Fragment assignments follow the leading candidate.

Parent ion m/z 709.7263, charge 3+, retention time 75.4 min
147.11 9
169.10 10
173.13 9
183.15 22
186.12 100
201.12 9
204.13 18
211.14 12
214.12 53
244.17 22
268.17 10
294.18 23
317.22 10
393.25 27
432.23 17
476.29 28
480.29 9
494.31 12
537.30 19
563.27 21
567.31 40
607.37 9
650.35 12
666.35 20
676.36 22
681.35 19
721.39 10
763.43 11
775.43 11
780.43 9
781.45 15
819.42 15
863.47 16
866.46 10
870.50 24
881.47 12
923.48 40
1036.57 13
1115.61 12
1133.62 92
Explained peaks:
y1 +K 147.11
y2 +G 204.13
y3 +I 317.22
y4 +Y 480.29
y5 +G 537.30
y6 +E 666.35
y8 +TV 866.46
y9 +G 923.48
y10 +L 1036.57
y11 +P 1133.62
y11^2 567.31
y17^2 870.50
b2 +NV 214.12
b7 681.35
b8 +V 780.43
b9 +T 881.47
y11-H2O 1115.61
b9-H2O 863.47
a2 186.12
internal-VT-CO 173.13
internal-LP-CO 183.15
internal-VT 201.12
internal-LP 211.14
internal-PLG 268.17
internal-PPV 294.18
internal-PPVV 393.25
Putative peptide: NVSSPPVVTLPLGTVEGYIGK
Match probability: 99%
Molecular formula: C97H159N23O30 | Calculated mass: 2126.1623 Da | Error: -2.5 ppm | Matched intensity: 75% | Bonds covered: 15 of 20 | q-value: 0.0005 | From protein: Carboxylic ester hydrolase (PSYICH_LOCUS2120, A0A9P0CIA8) | Residues: 17-37 | Organism: Psylliodes chrysocephalus | Precursor neutral mass: 2126.157 Da | Cleavage: one end was not made by the enzyme

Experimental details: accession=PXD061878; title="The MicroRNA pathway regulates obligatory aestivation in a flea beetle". Sample species: Psylliodes chrysocephalus. Conditions of this sample: material: whole body, adult females (pool of 4). Cleaved with trypsin. How were the spectra acquired? On Q Exactive, using HCD.